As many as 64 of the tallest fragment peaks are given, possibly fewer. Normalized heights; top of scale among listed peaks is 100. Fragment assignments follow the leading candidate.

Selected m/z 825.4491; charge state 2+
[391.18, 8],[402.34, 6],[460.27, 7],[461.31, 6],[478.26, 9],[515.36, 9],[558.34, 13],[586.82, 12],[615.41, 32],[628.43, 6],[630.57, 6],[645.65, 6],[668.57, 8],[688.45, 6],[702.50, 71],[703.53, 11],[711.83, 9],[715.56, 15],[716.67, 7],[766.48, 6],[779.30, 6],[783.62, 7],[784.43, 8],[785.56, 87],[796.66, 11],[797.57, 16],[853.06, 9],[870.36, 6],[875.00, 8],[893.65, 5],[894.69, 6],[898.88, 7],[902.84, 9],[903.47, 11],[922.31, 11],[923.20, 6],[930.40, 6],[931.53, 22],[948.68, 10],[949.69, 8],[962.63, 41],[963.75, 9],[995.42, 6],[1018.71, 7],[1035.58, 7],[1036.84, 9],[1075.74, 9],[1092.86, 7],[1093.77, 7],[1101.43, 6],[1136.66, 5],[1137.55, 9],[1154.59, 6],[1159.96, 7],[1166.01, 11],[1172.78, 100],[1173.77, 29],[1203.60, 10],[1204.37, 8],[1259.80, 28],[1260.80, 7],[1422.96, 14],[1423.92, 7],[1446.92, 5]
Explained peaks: {"615.41": "y7", "702.50": "y8 +S", "962.63": "y10 +FI", "1075.74": "y11 +I", "1172.78": "y12 +P", "586.82": "y12^2+", "1259.80": "y13 +S", "630.57": "y13^2+", "1422.96": "y14 +Y", "391.18": "b3 +LNY", "478.26": "b4 +S", "688.45": "b6 +PI", "948.68": "b8 +FI", "1035.58": "b9 +S", "1446.92": "b14", "797.57": "y9-H2O", "460.27": "b4-H2O", "931.53": "b8-NH3", "1018.71": "b9-NH3", "558.34": "b5-NH3 or y6", "703.53": "y8 13C", "949.69": "b8 13C", "963.75": "y10 13C", "1173.77": "y12 13C", "1260.80": "y13 13C", "1423.92": "y14 13C"}
Match: LNYSPIFISGPSGIGK
Estimated confidence: firm
Modifications: none; Error: +0.7 ppm; Share of listed intensity explained: 57%; Bond coverage: 8 of 15; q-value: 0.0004; Protein match: Chromosomal replication initiator protein DnaA (dnaA, Q602E9); Position in protein: 143-158; Measured neutral mass: 1648.884 Da; Stretches of unproven order: L1-N2, F7-I8, G10-I14, G15-K16

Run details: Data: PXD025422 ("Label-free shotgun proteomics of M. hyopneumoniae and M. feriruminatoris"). Species listed for the study: Mesomycoplasma hyopneumoniae 232 and Mycoplasma feriruminatoris. Protein cleavage by trypsin. Measured on LTQ Orbitrap Velos (CID). Fragment tolerance: 0.5 m/z.